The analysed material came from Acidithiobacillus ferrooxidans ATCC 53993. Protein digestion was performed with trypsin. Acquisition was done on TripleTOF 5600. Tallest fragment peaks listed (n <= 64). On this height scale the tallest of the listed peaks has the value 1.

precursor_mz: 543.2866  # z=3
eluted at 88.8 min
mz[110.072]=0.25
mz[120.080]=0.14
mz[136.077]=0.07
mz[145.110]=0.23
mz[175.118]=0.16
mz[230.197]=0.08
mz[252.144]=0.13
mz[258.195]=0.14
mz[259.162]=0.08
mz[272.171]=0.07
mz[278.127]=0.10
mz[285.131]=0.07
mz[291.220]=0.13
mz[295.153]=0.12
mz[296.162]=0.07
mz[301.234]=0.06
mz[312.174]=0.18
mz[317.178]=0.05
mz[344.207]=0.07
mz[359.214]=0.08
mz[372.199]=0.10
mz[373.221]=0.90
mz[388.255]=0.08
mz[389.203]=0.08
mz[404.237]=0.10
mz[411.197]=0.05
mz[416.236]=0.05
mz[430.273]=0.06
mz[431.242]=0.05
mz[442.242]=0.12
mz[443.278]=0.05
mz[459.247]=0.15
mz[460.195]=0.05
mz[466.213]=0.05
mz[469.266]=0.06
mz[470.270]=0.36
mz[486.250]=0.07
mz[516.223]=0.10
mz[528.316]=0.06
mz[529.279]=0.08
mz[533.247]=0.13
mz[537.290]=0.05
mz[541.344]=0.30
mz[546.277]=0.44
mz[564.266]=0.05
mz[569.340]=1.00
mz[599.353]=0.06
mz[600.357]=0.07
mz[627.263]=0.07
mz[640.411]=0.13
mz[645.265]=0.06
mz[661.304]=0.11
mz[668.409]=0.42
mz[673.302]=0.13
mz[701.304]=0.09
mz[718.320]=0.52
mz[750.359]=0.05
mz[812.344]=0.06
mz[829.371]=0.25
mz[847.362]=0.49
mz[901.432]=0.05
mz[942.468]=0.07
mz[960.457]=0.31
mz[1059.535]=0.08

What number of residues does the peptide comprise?
The peptide has 13 residues.

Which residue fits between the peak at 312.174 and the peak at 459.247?
The gap is 147.073, which matches phenylalanine (F), residue mass 147.068.

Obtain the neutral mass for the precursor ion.
1626.838 Da, where the mass equals 3 times (m/z − 1.00728).

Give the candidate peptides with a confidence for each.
{"[+144.1021]-IDPVVIEGDSFHR": "secure"}

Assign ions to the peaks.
[(175.12, "y1+"), (312.17, "y2+"), (459.25, "y3+"), (546.28, "y4+"), (661.30, "y5+"), (718.32, "y6+"), (847.36, "y7+"), (960.46, "y8+"), (1059.54, "y9+"), (258.20, "b1+"), (373.22, "b2+"), (470.27, "b3+"), (569.34, "b4+"), (668.41, "b5+"), (295.15, "y2-NH3+"), (701.30, "y6-NH3+"), (829.37, "y7-H2O+"), (230.20, "a1+"), (541.34, "a4+"), (640.41, "a5+"), (537.29, "precursor-H2O+++"), (110.07, "immonium H"), (120.08, "immonium F"), (145.11, "tag ion")]

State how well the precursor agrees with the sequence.
Theoretical m/z = 543.2902, thus error = -6.6 ppm.

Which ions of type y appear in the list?
y1, y2, y3, y4, y5, y6, y7, y8 and y9.

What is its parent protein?
Phosphoribulokinase (DN052_05595, A0A2W1KUC0), residues 34 to 46.